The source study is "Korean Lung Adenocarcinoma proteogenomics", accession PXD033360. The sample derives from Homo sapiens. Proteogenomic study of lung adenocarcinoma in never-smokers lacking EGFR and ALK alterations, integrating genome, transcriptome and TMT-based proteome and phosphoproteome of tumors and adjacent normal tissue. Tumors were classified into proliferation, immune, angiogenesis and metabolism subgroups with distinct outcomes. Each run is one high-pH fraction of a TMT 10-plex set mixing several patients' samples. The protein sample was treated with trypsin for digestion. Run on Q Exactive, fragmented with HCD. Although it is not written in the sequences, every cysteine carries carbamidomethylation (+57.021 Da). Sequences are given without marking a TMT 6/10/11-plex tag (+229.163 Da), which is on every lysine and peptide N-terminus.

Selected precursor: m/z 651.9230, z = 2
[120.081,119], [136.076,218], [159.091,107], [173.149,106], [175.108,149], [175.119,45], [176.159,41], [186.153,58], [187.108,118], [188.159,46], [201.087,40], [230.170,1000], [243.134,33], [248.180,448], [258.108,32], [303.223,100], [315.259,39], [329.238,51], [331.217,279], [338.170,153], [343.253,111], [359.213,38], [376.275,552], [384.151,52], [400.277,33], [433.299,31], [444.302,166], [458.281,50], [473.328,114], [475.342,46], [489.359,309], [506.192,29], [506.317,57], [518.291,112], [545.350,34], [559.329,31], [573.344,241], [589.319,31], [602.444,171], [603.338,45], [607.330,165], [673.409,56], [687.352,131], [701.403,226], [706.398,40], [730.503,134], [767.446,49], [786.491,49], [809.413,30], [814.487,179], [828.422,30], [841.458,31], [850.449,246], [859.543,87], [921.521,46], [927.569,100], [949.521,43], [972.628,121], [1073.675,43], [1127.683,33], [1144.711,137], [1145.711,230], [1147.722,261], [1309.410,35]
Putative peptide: TLEQLLK
Confidence: 99%
Modifications: only the fixed ones | Elemental formula: C54[13C]8H109N11[15N]2O16 | Calculated monoisotopic mass: 1301.8324 Da | Explained intensity: 48% | Cleavages seen: 6 of 6 | From protein: Cytoplasmic dynein 2 heavy chain 1 (DYNC2H1, Q8NCM8) | Observed mass: 1301.831 Da | Stretches of unproven order: none
Labelled peaks: 230.170 cleaved tag, 376.275 y1, 489.359 y2, 331.217 b1, 573.344 b3, 701.403 b4, 814.487 b5, 602.444 y3, 444.302 b2, 730.503 y4, 972.628 y6, 927.569 b6, 303.223 a1, 859.543 y5, 673.409 a4, 786.491 a5, 545.350 a3